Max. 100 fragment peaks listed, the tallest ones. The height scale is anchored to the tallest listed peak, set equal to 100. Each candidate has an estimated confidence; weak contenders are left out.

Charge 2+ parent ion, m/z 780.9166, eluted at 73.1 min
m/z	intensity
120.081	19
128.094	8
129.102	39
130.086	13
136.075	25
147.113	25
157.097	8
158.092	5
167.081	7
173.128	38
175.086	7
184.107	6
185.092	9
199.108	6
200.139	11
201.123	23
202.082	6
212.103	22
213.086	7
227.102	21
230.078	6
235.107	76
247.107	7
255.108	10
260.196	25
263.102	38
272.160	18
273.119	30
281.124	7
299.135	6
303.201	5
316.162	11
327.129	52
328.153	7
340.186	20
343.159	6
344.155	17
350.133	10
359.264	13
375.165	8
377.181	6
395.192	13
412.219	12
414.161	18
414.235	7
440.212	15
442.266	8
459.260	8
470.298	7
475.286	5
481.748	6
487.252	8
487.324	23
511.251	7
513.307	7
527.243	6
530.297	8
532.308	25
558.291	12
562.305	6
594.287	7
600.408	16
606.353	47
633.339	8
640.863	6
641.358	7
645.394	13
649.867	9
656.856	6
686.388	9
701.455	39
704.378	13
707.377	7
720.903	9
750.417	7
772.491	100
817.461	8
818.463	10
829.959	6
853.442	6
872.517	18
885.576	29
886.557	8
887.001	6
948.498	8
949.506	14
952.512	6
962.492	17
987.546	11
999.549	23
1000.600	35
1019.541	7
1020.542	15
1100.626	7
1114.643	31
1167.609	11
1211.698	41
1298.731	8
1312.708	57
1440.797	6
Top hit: DFSPNDIATIQVLK
Confidence: secure, 99%
Mods: none; Molecular formula: C70H113N17O23; Precursor mass error: -0.6 ppm; Matched intensity: 50%; Backbone bonds with an ion: 12 of 13; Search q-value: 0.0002; Neutral mass: 1559.819 Da
Fragment ions: F immonium (120.08), y1-H2O (129.10), y1-NH3 (130.09), y1 (147.11), a2 (235.11), y2 (260.20), b2 (263.10), int(SPN-H2O) (281.12), int(SPN) (299.14), int(PND) (327.13), int(NDI) (343.16), b3 (350.13), y3 (359.26), int(SPND) (414.16), int(ATIQ) (414.24), int(PNDI) (440.21), int(TIQV) (442.27), y4-NH3 (470.30), y4 (487.32), int(PNDIA) (511.25), y5 (600.41), y11(2+) (606.35), y12-H2O(2+) (640.86), y12-NH3(2+) (641.36), y12(2+) (649.87), y6 (701.46), y7 (772.49), y8 (885.58), y9 (1000.60), y10 (1114.64), y11 (1211.70), y12 (1298.73)
Likely also present: ASNAPELFAKPDIDGGLIGGASLK, charge 3, m/z 781.08; its peaks: b3 (273.12), b4 (344.16), y5 (475.29), y6 (532.31), y7 (645.39), y10 (872.52), y11 (987.55), y12 (1100.63), y14 (1312.71), y15 (1440.80)

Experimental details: In terms of species, the sample is from Segatella baroniae B14. Conditions of this sample: strain: B14; material: cells; medium: M2-B. The protease here was trypsin. Instrument: Q Exactive HF, HCD.